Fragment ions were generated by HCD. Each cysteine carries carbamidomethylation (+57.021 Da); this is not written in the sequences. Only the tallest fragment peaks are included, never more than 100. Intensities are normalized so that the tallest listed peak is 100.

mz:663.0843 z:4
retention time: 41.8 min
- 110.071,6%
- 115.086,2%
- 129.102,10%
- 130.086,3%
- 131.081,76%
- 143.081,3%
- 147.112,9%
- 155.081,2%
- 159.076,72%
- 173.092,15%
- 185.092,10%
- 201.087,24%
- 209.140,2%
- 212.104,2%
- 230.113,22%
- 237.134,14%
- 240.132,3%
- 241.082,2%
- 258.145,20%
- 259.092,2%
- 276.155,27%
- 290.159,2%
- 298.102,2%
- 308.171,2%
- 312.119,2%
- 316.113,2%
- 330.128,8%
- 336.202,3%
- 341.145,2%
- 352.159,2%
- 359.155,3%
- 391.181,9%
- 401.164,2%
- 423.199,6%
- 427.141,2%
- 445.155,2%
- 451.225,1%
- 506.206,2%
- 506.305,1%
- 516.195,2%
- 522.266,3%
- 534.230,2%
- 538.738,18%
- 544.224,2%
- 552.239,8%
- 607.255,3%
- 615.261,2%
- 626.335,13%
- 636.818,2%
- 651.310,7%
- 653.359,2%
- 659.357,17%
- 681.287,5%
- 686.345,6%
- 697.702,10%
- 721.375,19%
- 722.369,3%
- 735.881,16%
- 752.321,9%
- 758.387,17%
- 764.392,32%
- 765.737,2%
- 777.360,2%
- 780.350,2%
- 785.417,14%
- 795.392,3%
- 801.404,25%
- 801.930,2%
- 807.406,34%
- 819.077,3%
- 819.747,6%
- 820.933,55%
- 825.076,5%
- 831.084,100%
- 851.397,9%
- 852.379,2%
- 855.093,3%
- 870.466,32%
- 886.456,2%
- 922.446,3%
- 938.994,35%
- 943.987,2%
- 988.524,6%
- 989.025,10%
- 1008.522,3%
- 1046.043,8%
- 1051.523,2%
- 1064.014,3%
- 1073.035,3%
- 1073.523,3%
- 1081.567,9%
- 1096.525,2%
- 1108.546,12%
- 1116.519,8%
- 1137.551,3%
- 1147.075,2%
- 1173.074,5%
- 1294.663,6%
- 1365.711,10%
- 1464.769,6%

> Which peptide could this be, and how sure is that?
SAAEEADVHVAVVVRPGNAGLTDDEK
How sure: firm

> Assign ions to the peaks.
y1: 147.11
y2: 276.16
y3: 391.18
y4: 506.21
y5: 607.26
y7: 777.36
y11: 1116.52
y12++: 636.82
y13++: 686.35
y14++: 735.88
y15++: 785.42
y16++: 820.93
y17++: 870.47
y18++: 938.99
y18+++: 626.34
y19++: 988.52
y19+++: 659.36
y20++: 1046.04
y20+++: 697.70
y21++: 1081.57
y21+++: 721.38
y22+++: 764.39
y23+++: 807.41
y24+++: 831.08
b2: 159.08
b3: 230.11
b4: 359.16
y1-H2O: 129.10
y1-NH3: 130.09
y2-H2O: 258.15
y6-NH3++: 352.16
b3-H2O: 212.10
b4-H2O: 341.15
a2: 131.08
internal AA-CO: 115.09
internal AA: 143.08
internal PG: 155.08
internal AE-CO: 173.09
internal AE: 201.09
internal VH-CO: 209.14
internal VH: 237.13
internal EE-H2O: 241.08
internal EE: 259.09
internal EAD-H2O: 298.10
internal HVA: 308.17
internal AEE-H2O: 312.12
internal EAD: 316.11
internal AEE: 330.13
internal VHV: 336.20
internal AAEE: 401.16
internal ADVH: 423.20
internal EEAD: 445.16
imm. H: 110.07
y19++ isotope: 989.03

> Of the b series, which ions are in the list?
b2, b3 and b4.

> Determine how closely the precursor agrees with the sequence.
The expected m/z is 663.0833, making the error +1.5 ppm.

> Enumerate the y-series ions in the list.
y1, y2, y3, y4, y5, y7, y11, y12, y13, y14, y15, y16, y17, y18, y19, y20, y21, y22, y23 and y24.

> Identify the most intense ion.
The ion at m/z 831.084 is y24+++, corresponding to the last 24 residues (AEEADVHVAVVVRPGNAGLTDDEK), charge 3+.